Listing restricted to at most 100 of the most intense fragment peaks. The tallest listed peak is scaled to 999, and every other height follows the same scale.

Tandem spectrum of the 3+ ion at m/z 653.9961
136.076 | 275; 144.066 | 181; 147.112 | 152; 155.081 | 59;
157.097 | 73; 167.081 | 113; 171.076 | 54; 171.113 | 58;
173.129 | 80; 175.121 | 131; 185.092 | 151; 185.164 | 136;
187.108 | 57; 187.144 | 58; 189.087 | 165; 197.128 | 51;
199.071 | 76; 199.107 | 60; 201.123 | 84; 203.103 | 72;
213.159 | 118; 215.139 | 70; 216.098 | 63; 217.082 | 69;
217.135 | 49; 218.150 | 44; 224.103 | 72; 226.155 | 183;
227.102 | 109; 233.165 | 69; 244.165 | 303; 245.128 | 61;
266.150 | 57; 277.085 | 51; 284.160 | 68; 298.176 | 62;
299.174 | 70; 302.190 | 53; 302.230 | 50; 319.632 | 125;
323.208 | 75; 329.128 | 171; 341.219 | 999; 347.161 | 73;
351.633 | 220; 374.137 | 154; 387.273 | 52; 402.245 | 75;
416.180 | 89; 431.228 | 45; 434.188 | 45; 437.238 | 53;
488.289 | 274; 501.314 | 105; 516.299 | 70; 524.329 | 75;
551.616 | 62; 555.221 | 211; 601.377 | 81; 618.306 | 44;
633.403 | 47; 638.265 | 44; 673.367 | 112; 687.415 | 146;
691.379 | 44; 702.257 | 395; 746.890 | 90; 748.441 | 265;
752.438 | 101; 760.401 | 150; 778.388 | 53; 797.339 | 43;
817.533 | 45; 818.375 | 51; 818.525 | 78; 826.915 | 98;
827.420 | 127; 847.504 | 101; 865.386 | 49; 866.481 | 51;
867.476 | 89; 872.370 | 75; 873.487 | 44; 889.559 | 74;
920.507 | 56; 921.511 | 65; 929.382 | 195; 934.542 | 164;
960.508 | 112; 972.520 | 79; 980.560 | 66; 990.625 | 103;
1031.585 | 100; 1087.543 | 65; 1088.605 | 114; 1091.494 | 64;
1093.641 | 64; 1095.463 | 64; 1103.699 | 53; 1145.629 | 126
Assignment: C(+57.02)PAPEM(+15.99)LGGPSVFIFPPK
Match probability: 99%
Elemental formula: C91H138N20O24S2; Theoretical neutral mass: 1958.9634 Da; Cleavages seen: 14 of 17; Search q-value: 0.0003; Precursor neutral mass: 1958.966 Da; Stretches of unproven order: C1-A3, P4-E5
Fragment ions: [(147.112, "y1"), (171.113, "y3^2"), (226.155, "y2-18"), (244.165, "y2"), (266.150, "int(PAP)"), (284.160, "int(PSV)"), (323.208, "y3-18"), (329.128, "b3"), (341.219, "y3"), (374.137, "int(PEM(+15.99))"), (431.228, "int(PSVF)"), (488.289, "y4"), (516.299, "y9^2"), (555.221, "b5"), (601.377, "y5"), (691.379, "int(PSVFIF)"), (702.257, "b6"), (748.441, "y6"), (797.339, "b7-18"), (847.504, "y7"), (865.386, "b9-64"), (872.370, "b8"), (929.382, "b9"), (934.542, "y8"), (1031.585, "y9"), (1088.605, "y10"), (1095.463, "b11-18"), (1145.629, "y11")]

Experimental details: Origin (species): Ursus arctos arctos. Conditions of this sample: material: blood plasma (EDTA); extract: 50K MWCO filter permeate. Enzyme: trypsin. Spectra from Q Exactive HF, fragmentation method HCD.